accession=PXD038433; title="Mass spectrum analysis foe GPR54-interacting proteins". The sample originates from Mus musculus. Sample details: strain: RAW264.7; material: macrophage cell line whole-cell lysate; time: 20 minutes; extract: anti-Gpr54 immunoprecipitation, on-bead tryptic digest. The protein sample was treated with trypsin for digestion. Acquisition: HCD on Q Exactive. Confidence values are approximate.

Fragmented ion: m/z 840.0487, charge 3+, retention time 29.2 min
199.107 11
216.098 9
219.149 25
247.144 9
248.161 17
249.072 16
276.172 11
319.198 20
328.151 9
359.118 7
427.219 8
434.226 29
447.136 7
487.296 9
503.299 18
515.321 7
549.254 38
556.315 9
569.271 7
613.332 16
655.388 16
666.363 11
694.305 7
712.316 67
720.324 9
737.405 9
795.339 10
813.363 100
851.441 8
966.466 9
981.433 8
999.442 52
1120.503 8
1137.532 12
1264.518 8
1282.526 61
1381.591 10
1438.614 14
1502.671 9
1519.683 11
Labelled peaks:
* 248.161 = y2+
* 319.198 = y3+
* 434.226 = y4+
* 549.254 = y5+
* 712.316 = y6+
* 813.363 = y7+
* 999.442 = y8+
* 1282.526 = y11+
* 1381.591 = y12+
* 1438.614 = y13+
* 247.144 = b2+
* 503.299 = b4+
* 666.363 = b5+
* 737.405 = b6+
* 851.441 = b7+
* 966.466 = b8+
* 1137.532 = b10+
* 569.271 = b10++
* 1519.683 = b14+
* 694.305 = y6-H2O+
* 981.433 = y8-H2O+
* 1264.518 = y11-H2O+
* 1120.503 = b10-NH3+
* 219.149 = a2+
* 276.172 = internal FK
Interpretation: VFKQYANDNGVD[Dehydrated]GEWTYDDATK (80%) / VFKQYANDNGVDGE[Dehydrated]WTYDDATK (10%)
Localization is not certain.
From protein: Immunoglobulin G-binding protein G (spg, P06654); Location: 255-276; Species: Streptococcus sp.; Neutral mass: 2517.124 Da